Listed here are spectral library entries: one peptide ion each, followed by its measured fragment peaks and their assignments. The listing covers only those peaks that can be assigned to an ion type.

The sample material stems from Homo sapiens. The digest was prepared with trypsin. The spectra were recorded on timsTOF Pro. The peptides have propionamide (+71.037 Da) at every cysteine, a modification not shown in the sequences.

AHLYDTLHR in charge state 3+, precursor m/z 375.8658
295.152 : 194 = y2-NH3+
312.177 : 776 = y2+
322.190 : 651 = b3+
425.260 : 426 = y3+
508.309 : 193 = y4-H2O+
526.309 : 664 = y4+
529.243 : 246 = internal HLYD
600.283 : 639 = b5+
641.347 : 373 = y5+
804.396 : 1000 = y6+
Confidence: 98%

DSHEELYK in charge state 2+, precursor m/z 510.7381
310.178 : 299 = y2+
322.117 : 171 = b3-H2O+
340.129 : 191 = b3+
378.142 : 77 = internal HEE-H2O
396.153 : 94 = internal HEE
409.707 : 306 = y6++
423.262 : 52 = y3+
441.172 : 137 = a4+
453.220 : 290 = y7++
469.167 : 196 = b4+
483.188 : 62 = internal SHEE
501.732 : 69 = precursor-H2O++
534.289 : 58 = y4-H2O+
552.303 : 156 = y4+
570.213 : 147 = a5+
580.200 : 124 = b5-H2O+
598.212 : 1000 = b5+
663.329 : 89 = y5-H2O+
681.346 : 372 = y5+
683.305 : 291 = a6+
693.282 : 134 = b6-H2O+
711.293 : 608 = b6+
818.402 : 172 = y6+
846.366 : 97 = a7+
874.356 : 89 = b7+
Confidence: 99%

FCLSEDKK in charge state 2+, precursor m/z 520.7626
260.145 : 60 = y4++
275.209 : 149 = y2+
294.130 : 194 = a2+
322.124 : 207 = b2+
390.236 : 121 = y3+
445.195 : 74 = internal LSED
447.226 : 52 = y7++
447.725 : 52 = y7++ isotope
460.209 : 87 = internal SEDK
504.215 : 75 = internal CLSE
588.301 : 118 = y5-H2O+
606.312 : 677 = y5+
701.390 : 154 = y6-H2O+
719.396 : 1000 = y6+
766.306 : 74 = b6+
875.435 : 64 = y7-H2O+
893.442 : 554 = y7+
Confidence: 99%

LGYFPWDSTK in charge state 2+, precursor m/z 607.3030
334.179 : 151 = b3+
335.193 : 54 = y3+
367.180 : 38 = y6++
440.714 : 59 = y7++
450.222 : 43 = y4+
636.300 : 74 = y5+
715.345 : 108 = y6-H2O+
733.354 : 1000 = y6+
862.408 : 41 = y7-H2O+
880.419 : 334 = y7+
1100.516 : 179 = y9+
Confidence: 99%

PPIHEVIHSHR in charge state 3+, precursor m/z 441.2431
295.155 : 297 = y2-NH3+
337.186 : 147 = b6++
380.194 : 205 = internal IHE
399.211 : 507 = y3+
408.890 : 441 = y10+++
499.255 : 256 = y8-NH3++
518.254 : 208 = y4-H2O+
519.244 : 168 = y4-NH3+
536.269 : 954 = y4+
564.306 : 216 = y9++
574.298 : 413 = b5+
576.317 : 251 = internal PIHEV
612.832 : 223 = y10++
689.396 : 157 = internal PIHEVI
748.422 : 815 = y6+
786.449 : 411 = b7+
877.463 : 1000 = y7+
Confidence: 99%